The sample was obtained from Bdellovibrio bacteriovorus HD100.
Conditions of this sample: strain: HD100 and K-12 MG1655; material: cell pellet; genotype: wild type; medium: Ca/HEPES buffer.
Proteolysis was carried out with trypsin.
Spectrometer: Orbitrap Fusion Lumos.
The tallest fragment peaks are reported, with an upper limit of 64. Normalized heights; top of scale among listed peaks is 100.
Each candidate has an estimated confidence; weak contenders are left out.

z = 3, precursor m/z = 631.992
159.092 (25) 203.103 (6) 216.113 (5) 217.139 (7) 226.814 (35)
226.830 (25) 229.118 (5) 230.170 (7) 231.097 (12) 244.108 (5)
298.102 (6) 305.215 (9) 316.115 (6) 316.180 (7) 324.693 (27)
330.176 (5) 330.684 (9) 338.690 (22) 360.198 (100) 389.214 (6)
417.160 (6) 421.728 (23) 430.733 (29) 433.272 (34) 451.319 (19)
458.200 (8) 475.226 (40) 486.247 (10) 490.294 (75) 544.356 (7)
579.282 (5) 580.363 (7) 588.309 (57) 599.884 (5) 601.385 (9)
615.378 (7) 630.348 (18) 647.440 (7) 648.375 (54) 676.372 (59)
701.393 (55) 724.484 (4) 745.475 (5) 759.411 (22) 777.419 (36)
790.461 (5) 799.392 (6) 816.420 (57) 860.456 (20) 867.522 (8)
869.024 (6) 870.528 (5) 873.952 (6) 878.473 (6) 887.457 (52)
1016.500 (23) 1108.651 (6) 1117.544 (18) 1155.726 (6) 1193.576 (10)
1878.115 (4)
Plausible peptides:
1. (tmtpro)-QGWTTEADLLDGQR (almost certain)
Mods: a TMTpro tag on the N-terminus; Molecular formula: C75[13C]7H129N21[15N]2O28; Share of listed intensity explained: 70%; Bond coverage: 11 of 13; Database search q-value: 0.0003; Protein: N-acetyltransferase domain-containing protein (Bd3585, Q6MHG1); Taxon: Bdellovibrio bacteriovorus; Precursor neutral mass: 1892.954 Da; Order taken from the database: G12-R14
Peak annotations: 360.198 y3, 490.294 b2, 676.372 b3, 816.420 y7, 588.309 y5, 701.393 y6, 648.375 a3, 887.457 y8, 475.226 y4, 777.419 b4, 433.272 b1, 159.092 imm W, 1016.500 y9, 759.411 b4-H2O, 860.456 b5-H2O, 1117.544 y10, 231.097 internal-TE, 1193.576 b8, 305.215 tag ion, 458.200 y4-NH3, 878.473 b5, 316.115 internal-EAD, 417.160 internal-TEAD, 203.103 internal-TT, 298.102 internal-EAD-H2O, 799.392 y7-NH3, 216.113 internal-GW-CO, 229.118 internal-DL, 244.108 internal-GW